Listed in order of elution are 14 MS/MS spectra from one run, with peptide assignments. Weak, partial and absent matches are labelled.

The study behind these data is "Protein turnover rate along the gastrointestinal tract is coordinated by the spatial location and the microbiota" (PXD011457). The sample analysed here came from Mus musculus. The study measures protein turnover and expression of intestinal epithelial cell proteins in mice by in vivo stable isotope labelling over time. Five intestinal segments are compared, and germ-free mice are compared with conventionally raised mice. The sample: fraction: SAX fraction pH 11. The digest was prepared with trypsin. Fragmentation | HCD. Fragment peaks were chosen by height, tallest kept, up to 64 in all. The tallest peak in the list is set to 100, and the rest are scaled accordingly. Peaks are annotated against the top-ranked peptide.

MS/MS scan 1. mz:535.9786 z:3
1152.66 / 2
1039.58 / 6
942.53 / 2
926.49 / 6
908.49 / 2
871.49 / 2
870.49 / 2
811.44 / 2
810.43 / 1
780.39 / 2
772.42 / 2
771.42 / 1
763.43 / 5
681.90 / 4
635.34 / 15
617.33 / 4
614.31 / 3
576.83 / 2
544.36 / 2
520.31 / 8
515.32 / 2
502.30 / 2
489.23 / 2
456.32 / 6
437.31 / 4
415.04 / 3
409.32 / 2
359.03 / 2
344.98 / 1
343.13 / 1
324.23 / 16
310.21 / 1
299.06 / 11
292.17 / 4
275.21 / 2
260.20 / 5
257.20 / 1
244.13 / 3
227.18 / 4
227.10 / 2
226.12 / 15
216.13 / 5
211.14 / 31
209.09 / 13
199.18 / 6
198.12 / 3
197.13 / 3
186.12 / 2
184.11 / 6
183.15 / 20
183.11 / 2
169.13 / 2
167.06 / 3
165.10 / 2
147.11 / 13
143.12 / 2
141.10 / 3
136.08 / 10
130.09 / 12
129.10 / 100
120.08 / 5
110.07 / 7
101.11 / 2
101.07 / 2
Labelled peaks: 147.11 y1, 275.21 y2, 520.31 y5, 635.34 y6, 763.43 y7, 926.49 y8, 1039.58 y9, 1152.66 y10, 576.83 y10^2, 681.90 y12^2, 244.13 b2, 129.10 y1-H2O, 130.09 y1-NH3, 257.20 y2-H2O, 502.30 y5-H2O, 617.33 y6-H2O, 908.49 y8-H2O, 226.12 b2-H2O, 227.10 b2-NH3, 216.13 a2, 324.23 int. PLI, 437.31 int. PLII, 101.11 imm K, 136.08 imm Y
Top candidate: DKPLIIYKN[Deamidated]GTSKK, almost certain, 99%
Theoretical neutral mass: 1604.9138 Da | Source protein: Scinderin (Scin, Q60604) | Measured neutral mass: 1604.914 Da

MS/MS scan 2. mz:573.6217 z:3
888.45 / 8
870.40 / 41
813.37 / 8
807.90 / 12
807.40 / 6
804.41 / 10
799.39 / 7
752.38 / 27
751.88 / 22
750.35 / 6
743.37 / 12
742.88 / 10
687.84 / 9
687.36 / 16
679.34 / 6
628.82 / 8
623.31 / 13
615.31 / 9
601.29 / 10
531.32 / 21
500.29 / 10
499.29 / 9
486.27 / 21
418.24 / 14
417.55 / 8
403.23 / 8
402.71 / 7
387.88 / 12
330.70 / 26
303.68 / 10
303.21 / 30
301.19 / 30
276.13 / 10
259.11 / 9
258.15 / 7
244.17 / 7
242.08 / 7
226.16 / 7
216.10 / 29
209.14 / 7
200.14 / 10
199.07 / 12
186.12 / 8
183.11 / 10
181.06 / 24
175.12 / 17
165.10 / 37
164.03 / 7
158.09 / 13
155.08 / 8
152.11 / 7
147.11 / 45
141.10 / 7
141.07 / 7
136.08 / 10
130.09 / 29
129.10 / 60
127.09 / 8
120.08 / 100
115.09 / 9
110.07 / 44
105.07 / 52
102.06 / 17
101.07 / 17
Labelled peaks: 147.11 y1, 303.21 y2, 152.11 y2^2, 418.24 y3, 531.32 y4, 888.45 y8, 687.36 y12^2, 751.88 y13^2, 216.10 b2, 129.10 y1-H2O, 130.09 y1-NH3, 742.88 y13-H2O^2, 743.37 y13-NH3^2, 807.40 y14-NH3^2, 199.07 b2-NH3, 813.37 b7-NH3, 870.40 b8-NH3, 486.27 int. TRID, 101.07 imm Q, 102.06 imm E, 752.38 y13^2 M+1, 807.90 y14-NH3^2 M+1
Top candidate: SQETRIDGGNELDRK picked at isotope +1, almost certain, 99%
Theoretical neutral mass: 1716.8391 Da | Source protein: Lipopolysaccharide-responsive and beige-like anchor protein (Lrba, Q9ESE1) | Measured neutral mass: 1717.843 Da (M+1 peak)

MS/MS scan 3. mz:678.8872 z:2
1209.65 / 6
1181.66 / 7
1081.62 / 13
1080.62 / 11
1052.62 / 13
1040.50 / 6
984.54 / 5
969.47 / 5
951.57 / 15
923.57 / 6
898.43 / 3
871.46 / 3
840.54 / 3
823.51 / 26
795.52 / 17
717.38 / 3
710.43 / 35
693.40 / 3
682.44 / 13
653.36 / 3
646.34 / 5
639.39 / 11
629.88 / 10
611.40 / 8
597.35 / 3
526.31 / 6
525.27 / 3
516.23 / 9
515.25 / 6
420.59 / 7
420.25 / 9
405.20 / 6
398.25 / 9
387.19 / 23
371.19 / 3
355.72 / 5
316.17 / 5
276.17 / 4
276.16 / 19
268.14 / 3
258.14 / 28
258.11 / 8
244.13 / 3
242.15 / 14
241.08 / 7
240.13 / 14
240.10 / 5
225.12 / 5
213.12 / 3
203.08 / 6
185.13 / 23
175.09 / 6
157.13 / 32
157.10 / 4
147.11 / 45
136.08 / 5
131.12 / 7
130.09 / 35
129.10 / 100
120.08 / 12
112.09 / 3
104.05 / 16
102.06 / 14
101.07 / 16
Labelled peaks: 147.11 y1, 276.16 y2, 405.20 y3, 646.34 y5, 717.38 y6, 242.15 b2, 398.25 b3, 526.31 b4, 639.39 b5, 710.43 b6, 355.72 b6^2, 823.51 b7, 951.57 b8, 1080.62 b9, 1209.65 b10, 129.10 y1-H2O, 130.09 y1-NH3, 258.14 y2-H2O, 387.19 y3-H2O, 515.25 y4-H2O, 516.23 y4-NH3, 225.12 b2-NH3, 693.40 b6-NH3, 611.40 a5, 682.44 a6, 795.52 a7, 923.57 a8, 1052.62 a9, 1181.66 a10, 157.13 int. LA-CO, 185.13 int. LA, 240.10 int. QE-H2O, 258.11 int. QE, 371.19 int. LQE, 101.07 imm Q, 102.06 imm E, 112.09 imm R-NH3, 1081.62 b9 M+1
Top candidate: IQRQLALQEEK picked at isotope +1, almost certain, 99%
Theoretical neutral mass: 1354.7569 Da | Source protein: AP1AR (Ap1ar, E9PYF7) | Measured neutral mass: 1355.760 Da (M+1 peak)

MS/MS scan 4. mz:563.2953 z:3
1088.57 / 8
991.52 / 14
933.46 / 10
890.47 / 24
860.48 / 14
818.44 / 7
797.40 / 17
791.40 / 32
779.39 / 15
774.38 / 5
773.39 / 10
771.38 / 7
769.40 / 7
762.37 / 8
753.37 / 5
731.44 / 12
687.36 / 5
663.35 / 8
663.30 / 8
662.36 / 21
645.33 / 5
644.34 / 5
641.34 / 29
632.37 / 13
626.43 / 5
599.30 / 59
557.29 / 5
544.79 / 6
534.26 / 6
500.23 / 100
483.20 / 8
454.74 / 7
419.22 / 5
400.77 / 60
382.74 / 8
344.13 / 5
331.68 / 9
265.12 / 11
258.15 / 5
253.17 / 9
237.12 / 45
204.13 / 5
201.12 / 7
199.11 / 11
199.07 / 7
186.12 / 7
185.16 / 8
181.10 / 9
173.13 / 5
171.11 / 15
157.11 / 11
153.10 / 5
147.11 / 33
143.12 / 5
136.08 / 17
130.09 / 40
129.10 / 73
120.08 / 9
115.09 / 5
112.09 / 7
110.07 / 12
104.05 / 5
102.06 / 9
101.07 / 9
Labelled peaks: 147.11 y1, 204.13 y2, 419.22 y5, 662.36 y7, 331.68 y7^2, 791.40 y8, 890.47 y9, 991.52 y10, 1088.57 y11, 544.79 y11^2, 500.23 b4, 599.30 b5, 797.40 b7, 129.10 y1-H2O, 130.09 y1-NH3, 186.12 y2-H2O, 644.34 y7-H2O, 645.33 y7-NH3, 773.39 y8-H2O, 774.38 y8-NH3, 483.20 b4-NH3, 779.39 b7-H2O, 762.37 b15-NH3^2, 769.40 a7, 557.29 prec-NH3^3, 171.11 int. PT-CO, 173.13 int. TV-CO, 181.10 int. PT-H2O, 199.11 int. PT, 201.12 int. TV, 344.13 int. PMD, 102.06 imm E, 104.05 imm M, 112.09 imm R-NH3
Top candidate: RPMDVPTVESRAGSGK picked at isotope +1, highly likely, 90%
Theoretical neutral mass: 1685.8519 Da | Source protein: Capping protein-inhibiting regulator of actin dynamics (Cracd, Q5PR69) | Measured neutral mass: 1686.864 Da (M+1 peak)

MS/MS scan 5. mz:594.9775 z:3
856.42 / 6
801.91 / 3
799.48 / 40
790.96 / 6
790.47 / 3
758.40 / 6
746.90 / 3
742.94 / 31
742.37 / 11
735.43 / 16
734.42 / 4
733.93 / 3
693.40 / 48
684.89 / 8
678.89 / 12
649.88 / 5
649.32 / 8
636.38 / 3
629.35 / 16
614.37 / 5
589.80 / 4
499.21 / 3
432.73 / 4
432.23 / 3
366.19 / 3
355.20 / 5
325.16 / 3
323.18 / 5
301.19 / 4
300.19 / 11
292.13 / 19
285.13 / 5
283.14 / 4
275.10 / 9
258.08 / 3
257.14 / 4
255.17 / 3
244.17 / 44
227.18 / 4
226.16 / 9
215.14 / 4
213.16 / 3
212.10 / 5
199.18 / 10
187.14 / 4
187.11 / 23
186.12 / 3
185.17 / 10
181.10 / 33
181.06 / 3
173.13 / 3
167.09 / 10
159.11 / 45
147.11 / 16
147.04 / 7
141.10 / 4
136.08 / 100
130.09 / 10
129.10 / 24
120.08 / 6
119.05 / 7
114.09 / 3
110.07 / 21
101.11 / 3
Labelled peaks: 147.11 y1, 244.17 y2, 187.11 y3^2, 742.37 y7, 856.42 y8, 589.80 y10^2, 292.13 b2, 129.10 y1-H2O, 130.09 y1-NH3, 226.16 y2-H2O, 355.20 y3-H2O, 257.14 y5-H2O^2, 801.91 y14-NH3^2, 275.10 b2-NH3, 283.14 int. PNA, 499.21 int. PNASE, 101.11 imm K, 110.07 imm H, 136.08 imm Y
Top candidate: YQLSIH[Carbamidomethyl]KNPNASEPK, about even, 40%; or YQLSIHK[Carbamidomethyl]NPNASEPK, less likely, 30%; or none of these, less likely, 30%
Measured neutral mass: 1781.911 Da

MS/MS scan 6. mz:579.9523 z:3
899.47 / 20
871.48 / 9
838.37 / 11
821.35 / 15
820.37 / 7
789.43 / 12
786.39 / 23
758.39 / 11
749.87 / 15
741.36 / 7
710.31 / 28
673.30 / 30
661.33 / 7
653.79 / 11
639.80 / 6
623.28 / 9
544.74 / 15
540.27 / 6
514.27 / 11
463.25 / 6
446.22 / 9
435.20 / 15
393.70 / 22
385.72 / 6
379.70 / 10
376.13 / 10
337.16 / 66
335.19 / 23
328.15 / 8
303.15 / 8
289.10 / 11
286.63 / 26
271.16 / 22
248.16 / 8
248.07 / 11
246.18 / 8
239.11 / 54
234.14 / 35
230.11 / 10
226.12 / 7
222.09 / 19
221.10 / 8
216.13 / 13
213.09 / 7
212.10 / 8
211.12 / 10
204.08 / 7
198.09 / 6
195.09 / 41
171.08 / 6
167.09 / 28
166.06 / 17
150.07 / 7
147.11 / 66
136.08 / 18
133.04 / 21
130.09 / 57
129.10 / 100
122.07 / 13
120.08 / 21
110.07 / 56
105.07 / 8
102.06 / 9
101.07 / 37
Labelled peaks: 147.11 y1, 234.14 y2, 335.19 y3, 463.25 y4, 623.28 y5, 710.31 y6, 838.37 y7, 749.87 y12^2, 239.11 b2, 673.30 b5, 337.16 b5^2, 786.39 b6, 393.70 b6^2, 899.47 b7, 514.27 b8^2, 129.10 y1-H2O, 130.09 y1-NH3, 216.13 y2-H2O, 446.22 y4-NH3, 820.37 y7-H2O, 821.35 y7-NH3, 741.36 y12-NH3^2, 221.10 b2-H2O, 540.27 b4-H2O, 328.15 b5-H2O^2, 211.12 a2, 758.39 a6, 871.48 a7, 212.10 int. QT-H2O, 230.11 int. QT, 248.07 int. SC[Carbamidomethyl], 289.10 int. C[Carbamidomethyl]Q, 376.13 int. QSC[Carbamidomethyl], 435.20 int. YRD, 101.07 imm Q, 110.07 imm H, 133.04 imm C(cam), 136.08 imm Y
Top candidate: THYRDILQSC[Carbamidomethyl]QTSK picked at isotope +1, almost certain, 99%
Theoretical neutral mass: 1735.8312 Da | Source protein: Multiple inositol polyphosphate phosphatase 1 (Minpp1, Q9Z2L6) | Measured neutral mass: 1736.835 Da (M+1 peak)

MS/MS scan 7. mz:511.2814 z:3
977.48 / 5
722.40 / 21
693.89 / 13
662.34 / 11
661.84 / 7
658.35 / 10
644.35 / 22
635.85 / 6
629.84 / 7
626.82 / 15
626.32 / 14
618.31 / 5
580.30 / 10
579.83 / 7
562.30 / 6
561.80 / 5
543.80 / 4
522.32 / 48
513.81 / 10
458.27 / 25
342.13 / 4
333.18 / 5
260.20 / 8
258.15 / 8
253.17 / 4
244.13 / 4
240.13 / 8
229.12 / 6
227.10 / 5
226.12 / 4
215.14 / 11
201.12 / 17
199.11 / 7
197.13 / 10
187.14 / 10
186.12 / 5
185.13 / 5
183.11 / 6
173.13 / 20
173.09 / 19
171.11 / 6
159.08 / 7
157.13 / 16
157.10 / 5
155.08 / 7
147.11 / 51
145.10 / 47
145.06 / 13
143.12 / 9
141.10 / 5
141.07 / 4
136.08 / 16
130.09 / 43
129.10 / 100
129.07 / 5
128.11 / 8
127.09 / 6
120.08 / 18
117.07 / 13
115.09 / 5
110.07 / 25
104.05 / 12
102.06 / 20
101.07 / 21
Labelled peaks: 147.11 y1, 522.32 y8^2, 579.83 y9^2, 644.35 y10^2, 693.89 y11^2, 722.40 y12^2, 145.06 b2, 244.13 b3, 129.10 y1-H2O, 130.09 y1-NH3, 258.15 y2-NH3, 513.81 y8-NH3^2, 635.85 y10-NH3^2, 226.12 b3-H2O, 117.07 a2, 101.07 imm Q, 102.06 imm E
Top candidate: SGVEDLRTERLQK picked at isotope +1, almost certain, 99%
Theoretical neutral mass: 1529.8162 Da | Source protein: EH domain-binding protein 1 (Ehbp1, Q69ZW3) | Measured neutral mass: 1530.822 Da (M+1 peak)

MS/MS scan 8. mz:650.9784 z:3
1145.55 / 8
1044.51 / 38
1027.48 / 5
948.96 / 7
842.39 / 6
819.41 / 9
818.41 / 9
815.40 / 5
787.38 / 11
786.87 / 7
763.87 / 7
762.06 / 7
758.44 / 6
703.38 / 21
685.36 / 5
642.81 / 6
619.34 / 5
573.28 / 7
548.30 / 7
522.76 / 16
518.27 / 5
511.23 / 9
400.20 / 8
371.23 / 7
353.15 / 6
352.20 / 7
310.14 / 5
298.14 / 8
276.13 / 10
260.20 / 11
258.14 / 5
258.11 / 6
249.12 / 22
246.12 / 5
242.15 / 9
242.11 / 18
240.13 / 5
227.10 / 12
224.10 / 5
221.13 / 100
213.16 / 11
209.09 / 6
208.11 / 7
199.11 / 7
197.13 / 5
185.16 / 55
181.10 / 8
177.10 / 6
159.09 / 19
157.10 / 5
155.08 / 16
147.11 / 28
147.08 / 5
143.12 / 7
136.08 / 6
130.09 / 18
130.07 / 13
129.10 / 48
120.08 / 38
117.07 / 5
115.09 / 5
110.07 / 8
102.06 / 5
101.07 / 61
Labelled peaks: 147.08 y1, 518.27 y4, 703.38 y6, 352.20 y6^2, 818.41 y7, 1044.51 y9, 522.76 y9^2, 1145.55 y10, 573.28 y10^2, 786.87 y14^2, 249.12 b2, 1027.48 y9-NH3, 842.39 y15-NH3^2, 221.13 a2, 224.10 int. PGS-H2O, 242.11 int. PGS, 101.07 imm Q, 102.06 imm E, 120.08 imm F, 159.09 imm W, 787.38 y14^2 M+1
Top candidate: TFQPGSWTPEDGKRQSQ picked at isotope +2, almost certain, 99%
Theoretical neutral mass: 1947.9075 Da | Source protein: NADH dehydrogenase [ubiquinone] 1 alpha subcomplex assembly factor 2 (Ndufaf2, Q59J78) | Measured neutral mass: 1949.913 Da (M+2 peak)

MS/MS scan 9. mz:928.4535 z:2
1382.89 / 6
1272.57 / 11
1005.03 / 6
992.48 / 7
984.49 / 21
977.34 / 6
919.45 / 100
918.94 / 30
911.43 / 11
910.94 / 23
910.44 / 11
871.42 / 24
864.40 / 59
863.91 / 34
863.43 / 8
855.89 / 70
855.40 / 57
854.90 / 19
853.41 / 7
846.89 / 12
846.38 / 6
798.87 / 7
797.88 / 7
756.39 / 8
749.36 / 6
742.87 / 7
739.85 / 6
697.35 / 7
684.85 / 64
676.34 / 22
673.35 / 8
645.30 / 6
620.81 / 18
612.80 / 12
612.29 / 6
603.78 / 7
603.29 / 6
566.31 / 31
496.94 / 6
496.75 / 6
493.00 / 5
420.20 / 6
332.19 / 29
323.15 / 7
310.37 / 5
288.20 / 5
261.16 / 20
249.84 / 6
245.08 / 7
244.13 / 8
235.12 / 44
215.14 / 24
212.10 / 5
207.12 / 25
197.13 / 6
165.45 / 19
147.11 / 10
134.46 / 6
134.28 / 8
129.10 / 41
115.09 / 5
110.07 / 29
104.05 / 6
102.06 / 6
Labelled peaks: 147.11 y1, 261.16 y2, 332.19 y3, 566.31 y5, 697.35 y6, 984.49 y8, 684.85 y11^2, 863.43 y14^2, 756.39 b6, 871.42 b7, 645.30 b10^2, 797.88 b13^2, 854.90 b14^2, 129.10 y1-H2O, 244.13 y2-NH3, 676.34 y11-NH3^2, 853.41 b7-H2O, 1272.57 b10-NH3, 846.38 b14-NH3^2, 102.06 a1, 215.14 a2, 918.94 prec-H2O^2, 919.45 prec-NH3^2, 207.12 int. PH-CO, 235.12 int. PH, 245.08 int. ED, 323.15 int. HAN, 420.20 int. PHAN, 104.05 imm M, 110.07 imm H, 846.89 b14-NH3^2 M+1, 855.40 b14^2 M+1, 855.89 b14^2 M+2
Top candidate: ELEDLRDRMMPHANK picked at isotope +1, almost certain, 99%
Theoretical neutral mass: 1853.8876 Da | Source protein: Apolipoprotein A-IV (Apoa4, P06728) | Measured neutral mass: 1854.892 Da (M+1 peak)

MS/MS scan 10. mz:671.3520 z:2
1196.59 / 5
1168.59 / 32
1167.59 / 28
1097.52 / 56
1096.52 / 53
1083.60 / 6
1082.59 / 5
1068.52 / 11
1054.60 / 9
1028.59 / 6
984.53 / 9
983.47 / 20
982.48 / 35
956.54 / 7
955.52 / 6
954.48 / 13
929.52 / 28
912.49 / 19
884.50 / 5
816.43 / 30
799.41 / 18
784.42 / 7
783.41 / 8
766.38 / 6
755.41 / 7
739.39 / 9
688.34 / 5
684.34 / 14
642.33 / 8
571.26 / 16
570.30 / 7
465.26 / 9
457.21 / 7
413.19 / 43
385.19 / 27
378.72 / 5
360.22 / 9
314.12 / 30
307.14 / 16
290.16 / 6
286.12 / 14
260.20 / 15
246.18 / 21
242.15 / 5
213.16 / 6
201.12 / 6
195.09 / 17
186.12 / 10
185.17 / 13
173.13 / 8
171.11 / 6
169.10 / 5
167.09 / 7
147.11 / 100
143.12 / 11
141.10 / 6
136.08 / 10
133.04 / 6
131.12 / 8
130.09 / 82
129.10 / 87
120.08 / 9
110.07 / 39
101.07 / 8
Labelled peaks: 147.11 y1, 246.18 y2, 360.22 y3, 816.43 y8, 929.52 y9, 465.26 y9^2, 1028.59 y10, 314.12 b3, 413.19 b4, 739.39 b7, 982.48 b10, 1096.52 b11, 129.10 y1-H2O, 130.09 y1-NH3, 799.41 y8-NH3, 912.49 y9-NH3, 286.12 a3, 385.19 a4, 954.48 a10, 1068.52 a11, 143.12 int. GL-CO, 171.11 int. GL, 185.17 int. LV-CO, 213.16 int. LV, 1097.52 b11 M+1
Top candidate: C[Pyro-carbamidomethyl]GLVIGRGGENVK, more likely than not, 70%; or none of these, less likely, 30%
Measured neutral mass: 1340.689 Da

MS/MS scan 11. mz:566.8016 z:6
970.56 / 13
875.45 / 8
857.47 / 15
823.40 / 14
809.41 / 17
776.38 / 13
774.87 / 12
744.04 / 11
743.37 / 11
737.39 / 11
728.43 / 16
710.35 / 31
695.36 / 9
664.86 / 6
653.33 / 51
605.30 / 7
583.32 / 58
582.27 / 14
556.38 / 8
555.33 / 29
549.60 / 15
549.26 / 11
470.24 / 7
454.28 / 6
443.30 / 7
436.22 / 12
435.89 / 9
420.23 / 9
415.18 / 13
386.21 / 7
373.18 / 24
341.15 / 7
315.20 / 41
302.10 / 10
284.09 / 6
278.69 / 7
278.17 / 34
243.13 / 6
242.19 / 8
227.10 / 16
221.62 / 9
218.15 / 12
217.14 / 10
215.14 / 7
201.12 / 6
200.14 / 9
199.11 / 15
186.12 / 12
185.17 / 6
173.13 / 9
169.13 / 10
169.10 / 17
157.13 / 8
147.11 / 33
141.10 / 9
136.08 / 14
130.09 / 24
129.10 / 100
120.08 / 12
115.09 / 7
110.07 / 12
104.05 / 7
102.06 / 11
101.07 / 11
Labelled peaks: 147.11 y1, 218.15 y2, 315.20 y3, 443.30 y4, 556.38 y5, 278.69 y5^2, 728.43 y7, 857.47 y8, 970.56 y9, 373.18 b3, 470.24 b4, 583.32 b5, 809.41 b7, 743.37 b19^3, 129.10 y1-H2O, 130.09 y1-NH3, 200.14 y2-H2O, 201.12 y2-NH3, 420.23 y8-H2O^2, 555.33 a5, 284.09 int. EGD-H2O, 302.10 int. EGD, 341.15 int. PEN, 415.18 int. IEGD, 102.06 imm E, 110.07 imm H, 136.08 imm Y
Top candidate: TDRPLPENPYHSRARPEPNPVIEGDLKPAK picked at isotope +2, highly likely, 90%
Theoretical neutral mass: 3392.7589 Da | Source protein: NADH dehydrogenase [ubiquinone] 1 alpha subcomplex subunit 8 (Ndufa8, Q9DCJ5) | Measured neutral mass: 3394.766 Da (M+2 peak)

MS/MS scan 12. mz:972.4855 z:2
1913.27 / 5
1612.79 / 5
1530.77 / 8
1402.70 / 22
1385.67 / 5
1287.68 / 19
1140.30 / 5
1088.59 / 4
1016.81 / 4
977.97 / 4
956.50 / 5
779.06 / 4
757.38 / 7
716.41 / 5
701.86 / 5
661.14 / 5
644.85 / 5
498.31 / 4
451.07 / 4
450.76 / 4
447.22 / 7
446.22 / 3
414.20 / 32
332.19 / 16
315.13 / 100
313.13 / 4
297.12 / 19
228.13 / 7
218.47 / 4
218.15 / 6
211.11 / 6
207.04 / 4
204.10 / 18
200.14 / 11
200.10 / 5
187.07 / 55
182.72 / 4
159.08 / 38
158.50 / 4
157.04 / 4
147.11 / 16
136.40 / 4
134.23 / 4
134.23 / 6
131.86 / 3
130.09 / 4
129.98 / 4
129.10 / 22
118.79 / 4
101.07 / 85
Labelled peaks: 147.11 y1, 218.15 y2, 332.19 y3, 447.22 y4, 716.41 y6, 1088.59 y9, 1287.68 y11, 1402.70 y12, 701.86 y12^2, 1530.77 y13, 187.07 b2, 315.13 b3, 414.20 b4, 1612.79 b14, 129.10 y1-H2O, 130.09 y1-NH3, 200.14 y2-H2O, 1385.67 y12-NH3, 757.38 y13-NH3^2, 297.12 b3-H2O, 159.08 a2, 200.10 int. AQ, 228.13 int. QV, 498.31 int. LRID, 101.07 imm Q
Top candidate: DAQVQN[Deamidated]AQC[Carbamidomethyl]VLRIDNAK, almost certain, 98%
Theoretical neutral mass: 1942.9531 Da | Source protein: Keratin, type I cytoskeletal 20 (Krt20, Q9D312) | Measured neutral mass: 1942.956 Da

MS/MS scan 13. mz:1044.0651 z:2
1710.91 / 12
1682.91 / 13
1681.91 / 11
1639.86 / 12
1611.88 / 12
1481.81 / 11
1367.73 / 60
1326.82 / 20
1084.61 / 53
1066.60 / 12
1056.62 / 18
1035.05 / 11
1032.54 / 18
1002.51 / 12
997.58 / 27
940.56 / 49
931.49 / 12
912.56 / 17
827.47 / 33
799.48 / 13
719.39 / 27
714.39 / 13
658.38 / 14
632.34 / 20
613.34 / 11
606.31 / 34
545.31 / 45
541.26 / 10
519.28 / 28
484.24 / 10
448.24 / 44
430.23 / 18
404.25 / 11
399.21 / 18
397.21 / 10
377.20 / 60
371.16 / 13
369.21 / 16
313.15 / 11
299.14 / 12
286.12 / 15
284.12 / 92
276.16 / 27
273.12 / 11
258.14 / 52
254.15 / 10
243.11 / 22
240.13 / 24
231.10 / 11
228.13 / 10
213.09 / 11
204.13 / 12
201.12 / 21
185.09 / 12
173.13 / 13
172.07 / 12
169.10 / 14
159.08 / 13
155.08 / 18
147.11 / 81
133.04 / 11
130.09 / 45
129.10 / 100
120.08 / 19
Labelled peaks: 147.11 y1, 276.16 y2, 377.20 y3, 448.24 y4, 519.28 y5, 606.31 y6, 719.39 y7, 1002.51 y10, 243.11 b3, 399.21 b4, 613.34 b6, 714.39 b7, 827.47 b8, 940.56 b9, 997.58 b10, 1084.61 b11, 1367.73 b14, 129.10 y1-H2O, 130.09 y1-NH3, 258.14 y2-H2O, 430.23 y4-H2O, 1066.60 b11-H2O, 799.48 a8, 912.56 a9, 1056.62 a11, 1035.05 prec-NH3^2, 159.08 int. SA, 169.10 int. PA, 173.13 int. IS-CO, 185.09 int. SP, 201.12 int. IS, 213.09 int. TE-H2O, 231.10 int. TE, 284.12 int. PAD, 313.15 int. GSPA, 371.16 int. SPAD, 397.21 int. PADI, 484.24 int. PADIS
Top candidate: GQGRTLTLLGSPADISAATEK picked at isotope +1, almost certain, 99%
Theoretical neutral mass: 2085.1066 Da | Source protein: E3 ubiquitin-protein ligase DTX3L (Dtx3l, Q3UIR3) | Measured neutral mass: 2086.116 Da (M+1 peak)

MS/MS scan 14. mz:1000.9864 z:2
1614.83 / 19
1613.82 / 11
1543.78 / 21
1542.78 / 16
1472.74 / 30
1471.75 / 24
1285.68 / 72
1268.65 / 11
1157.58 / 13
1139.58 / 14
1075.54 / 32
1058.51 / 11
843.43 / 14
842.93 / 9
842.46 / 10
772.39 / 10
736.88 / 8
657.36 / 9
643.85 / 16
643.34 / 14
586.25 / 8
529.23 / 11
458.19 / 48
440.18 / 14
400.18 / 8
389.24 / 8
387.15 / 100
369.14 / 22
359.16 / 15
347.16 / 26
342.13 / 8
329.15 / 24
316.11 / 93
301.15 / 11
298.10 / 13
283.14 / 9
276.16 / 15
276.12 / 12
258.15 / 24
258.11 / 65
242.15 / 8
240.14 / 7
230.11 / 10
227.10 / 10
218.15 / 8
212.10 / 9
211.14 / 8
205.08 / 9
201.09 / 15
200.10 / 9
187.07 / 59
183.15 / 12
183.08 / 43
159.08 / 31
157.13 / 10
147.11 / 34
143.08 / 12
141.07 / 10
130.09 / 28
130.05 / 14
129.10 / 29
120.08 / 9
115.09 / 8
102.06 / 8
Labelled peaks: 147.11 y1, 276.16 y2, 389.24 y3, 1075.54 y8, 1285.68 y10, 643.34 y10^2, 1471.75 y12, 1542.78 y13, 1613.82 y14, 842.93 y15^2, 129.10 y1-H2O, 130.09 y1-NH3, 258.15 y2-H2O, 1058.51 y8-NH3, 1268.65 y10-NH3, 200.10 int. AAG, 258.11 int. ADA, 329.15 int. ADAA, 102.06 imm E, 643.85 y10^2 M+1, 843.43 y15^2 M+1, 1472.74 y12 M+1, 1543.78 y13 M+1, 1614.83 y14 M+1
Top candidate: [Carbamyl]-SADAAAGEPLPRLC[Carbamidomethyl]C[Carbamidomethyl]LEK, about even, 50%; or none of these, about even, 50%
Measured neutral mass: 1999.958 Da